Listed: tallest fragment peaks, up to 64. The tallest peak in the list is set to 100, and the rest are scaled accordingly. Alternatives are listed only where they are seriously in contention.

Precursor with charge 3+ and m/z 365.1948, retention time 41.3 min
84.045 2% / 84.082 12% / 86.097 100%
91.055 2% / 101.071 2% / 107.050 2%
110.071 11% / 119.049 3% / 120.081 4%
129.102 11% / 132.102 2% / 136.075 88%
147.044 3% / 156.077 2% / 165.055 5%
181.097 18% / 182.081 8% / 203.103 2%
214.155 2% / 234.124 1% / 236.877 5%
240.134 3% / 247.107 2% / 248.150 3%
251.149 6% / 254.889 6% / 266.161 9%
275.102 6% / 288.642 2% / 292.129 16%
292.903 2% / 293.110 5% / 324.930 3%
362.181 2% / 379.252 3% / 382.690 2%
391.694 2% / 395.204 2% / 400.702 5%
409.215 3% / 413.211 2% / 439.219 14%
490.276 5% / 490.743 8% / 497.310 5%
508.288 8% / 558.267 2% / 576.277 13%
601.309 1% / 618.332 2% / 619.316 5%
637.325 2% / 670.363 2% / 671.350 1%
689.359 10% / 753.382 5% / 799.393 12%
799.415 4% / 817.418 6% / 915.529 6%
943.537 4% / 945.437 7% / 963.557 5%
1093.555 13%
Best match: IYQIHKEY (99%)
Modified residues: none
Molecular formula: C52H76N12O14
Calculated monoisotopic mass: 1092.5604 Da
Error: +2.0 ppm
Bonds covered: 6 of 7
Protein: Methionine synthase (MTR, Q99707)
Residues: 78-85
Species: Homo sapiens
Fragment assignments: 84.045 [immonium E-H2O], 84.082 [immonium K-NH3], 86.097 [immonium L/I], 101.071 [immonium Q], 110.071 [immonium H], 136.075 [immonium Y], 182.081 [y1], 251.149 [IH internal], 266.161 [HK internal], 288.642 [y4 2+], 292.129 [YQ internal], 293.110 [y2-H2O], 395.204 [HKE internal], 400.702 [y6-NH3 2+], 409.215 [y6 2+], 439.219 [y3], 490.743 [y7 2+], 508.288 [IHKE internal], 558.267 [y4-H2O], 576.277 [y4], 671.350 [y5-H2O], 689.359 [y5], 799.415 [y6-H2O], 817.418 [y6]

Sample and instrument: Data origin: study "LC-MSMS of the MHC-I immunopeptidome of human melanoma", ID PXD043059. Origin (species): Homo sapiens. Undigested sample; no protease applied. What were the spectra measured on? orbitrap.